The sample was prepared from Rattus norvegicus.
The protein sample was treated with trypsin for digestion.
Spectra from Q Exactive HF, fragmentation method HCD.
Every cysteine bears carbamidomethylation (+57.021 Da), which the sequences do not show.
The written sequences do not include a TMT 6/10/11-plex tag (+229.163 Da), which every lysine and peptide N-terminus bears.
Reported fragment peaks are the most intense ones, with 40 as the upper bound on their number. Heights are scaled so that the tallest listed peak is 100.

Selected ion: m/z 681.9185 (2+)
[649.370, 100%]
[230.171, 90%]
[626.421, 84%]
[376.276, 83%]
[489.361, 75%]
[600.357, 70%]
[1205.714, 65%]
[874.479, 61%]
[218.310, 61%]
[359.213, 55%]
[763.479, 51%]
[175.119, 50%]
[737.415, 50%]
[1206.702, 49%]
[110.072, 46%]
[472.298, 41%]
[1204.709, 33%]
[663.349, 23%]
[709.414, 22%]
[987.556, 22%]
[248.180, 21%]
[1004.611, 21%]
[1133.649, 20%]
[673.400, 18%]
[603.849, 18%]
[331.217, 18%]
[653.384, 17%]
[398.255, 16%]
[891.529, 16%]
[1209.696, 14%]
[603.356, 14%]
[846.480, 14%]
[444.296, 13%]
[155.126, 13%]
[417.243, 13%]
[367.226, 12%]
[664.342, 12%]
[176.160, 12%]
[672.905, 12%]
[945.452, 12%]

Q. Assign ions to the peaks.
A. 110.072 is H immonium; 230.171 is cleaved tag; 331.217 is a1; 359.213 is b1; 376.276 is y1; 472.298 is b2; 489.361 is y2; 600.357 is b3; 626.421 is y3; 673.400 is prec-NH3++; 737.415 is b4; 763.479 is y4; 846.480 is a5; 874.479 is b5; 987.556 is b6

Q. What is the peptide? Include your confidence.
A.
* EIQHHLK [strong]
* ELQHHLK [very weak]
I/L variants: identical fragment masses.

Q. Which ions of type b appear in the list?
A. b1, b2, b3, b4, b5 and b6.